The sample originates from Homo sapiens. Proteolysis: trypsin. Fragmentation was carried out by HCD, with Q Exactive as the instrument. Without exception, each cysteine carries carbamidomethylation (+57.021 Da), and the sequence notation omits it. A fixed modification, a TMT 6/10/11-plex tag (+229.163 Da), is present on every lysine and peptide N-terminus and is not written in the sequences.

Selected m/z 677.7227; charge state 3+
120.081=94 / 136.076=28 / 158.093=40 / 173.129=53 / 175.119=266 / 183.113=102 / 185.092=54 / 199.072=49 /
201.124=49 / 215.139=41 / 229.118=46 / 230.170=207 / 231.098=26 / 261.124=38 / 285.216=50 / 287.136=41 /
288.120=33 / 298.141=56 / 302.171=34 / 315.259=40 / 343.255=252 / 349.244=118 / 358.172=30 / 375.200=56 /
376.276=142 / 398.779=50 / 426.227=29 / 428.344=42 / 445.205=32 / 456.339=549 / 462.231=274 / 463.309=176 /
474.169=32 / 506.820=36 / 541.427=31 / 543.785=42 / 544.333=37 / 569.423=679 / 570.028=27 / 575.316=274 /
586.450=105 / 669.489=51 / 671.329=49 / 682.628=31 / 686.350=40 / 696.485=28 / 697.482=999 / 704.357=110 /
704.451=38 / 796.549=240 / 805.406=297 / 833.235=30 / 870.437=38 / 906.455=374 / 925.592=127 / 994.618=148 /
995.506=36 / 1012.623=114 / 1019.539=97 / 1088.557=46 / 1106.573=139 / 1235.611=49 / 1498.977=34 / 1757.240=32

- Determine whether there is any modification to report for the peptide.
  No, none to report.

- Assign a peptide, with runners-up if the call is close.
    LLLQVESLTTELSAER (confidence 99%)

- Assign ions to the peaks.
  b4	697.482
b3	569.423
b2	456.339
y8	906.455
y7	805.406
y5	575.316
y4	462.231
y1	175.119
b1	343.255
b5	796.549
tag ion	230.170
b7-H2O	994.618
y10	1106.573
b6	925.592
b7	1012.623
y6	704.357
SL-H2O internal	183.113
y9	1019.539
y3	375.200
SL-CO internal	173.129
a4	669.489
SL internal	201.124
y11	1235.611
VE internal	229.118
y10-H2O	1088.557
a2	428.344
LT internal	215.139
y2-NH3	287.136
y6-H2O	686.350
y1-NH3	158.093
a1	315.259
SLT internal	302.171
SAE internal	288.120
y4-NH3	445.205
a3	541.427
y3-NH3	358.172
TE internal	231.098

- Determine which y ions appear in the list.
  y1, y3, y4, y5, y6, y7, y8, y9, y10 and y11.

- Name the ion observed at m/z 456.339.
  The m/z 456.339 peak is b2, meaning the first 2 residues (LL), charge 1+.